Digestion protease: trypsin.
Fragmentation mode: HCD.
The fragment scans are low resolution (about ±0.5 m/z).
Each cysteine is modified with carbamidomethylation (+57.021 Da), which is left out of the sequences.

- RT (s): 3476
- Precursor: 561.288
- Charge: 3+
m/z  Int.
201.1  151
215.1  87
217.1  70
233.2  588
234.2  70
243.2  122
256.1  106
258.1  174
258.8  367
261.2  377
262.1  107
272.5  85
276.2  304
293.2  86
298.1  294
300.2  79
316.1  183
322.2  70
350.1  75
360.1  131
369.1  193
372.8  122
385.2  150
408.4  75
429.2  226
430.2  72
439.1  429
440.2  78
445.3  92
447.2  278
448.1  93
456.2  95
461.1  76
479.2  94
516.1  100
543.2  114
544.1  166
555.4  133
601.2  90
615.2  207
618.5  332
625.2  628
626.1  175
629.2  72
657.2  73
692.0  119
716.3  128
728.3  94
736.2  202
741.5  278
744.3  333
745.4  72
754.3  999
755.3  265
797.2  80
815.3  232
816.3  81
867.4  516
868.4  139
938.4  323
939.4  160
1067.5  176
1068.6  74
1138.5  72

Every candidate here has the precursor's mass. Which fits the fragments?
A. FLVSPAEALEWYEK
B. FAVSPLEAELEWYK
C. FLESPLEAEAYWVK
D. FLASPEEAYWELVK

The answer is A, FLVSPAEALEWYEK. b and y ion matches: 16 for A, 7 for B, 4 for C and 2 for D.

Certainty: 99%
Ion assignments: 754.3 = y5 | 625.2 = y4 | 233.2 = a2 | 867.4 = y6 | 439.1 = y3 | 261.2 = b2 | 744.3 = b7 | 618.5 = y10 2+ | 938.4 = y7 | 276.2 = y2 | 447.2 = b4 | 755.3 = y5 isotope | 815.3 = b8 | 429.2 = b4-H2O | 615.2 = b6 | 736.2 = y5-H2O | 1067.5 = y8 | 626.1 = y4 isotope | 258.1 = y2-H2O | 544.1 = b5 | 939.4 = y7 isotope | 868.4 = y6 isotope | 555.4 = parent-H2O 3+ | 360.1 = b3 | 372.8 = b7 2+ | 448.1 = b4 isotope | 816.3 = b8 isotope | 440.2 = y3 isotope | 408.4 = b8 2+ | 1068.6 = y8 isotope | 430.2 = b4-H2O isotope | 1138.5 = y9 | 745.4 = b7 isotope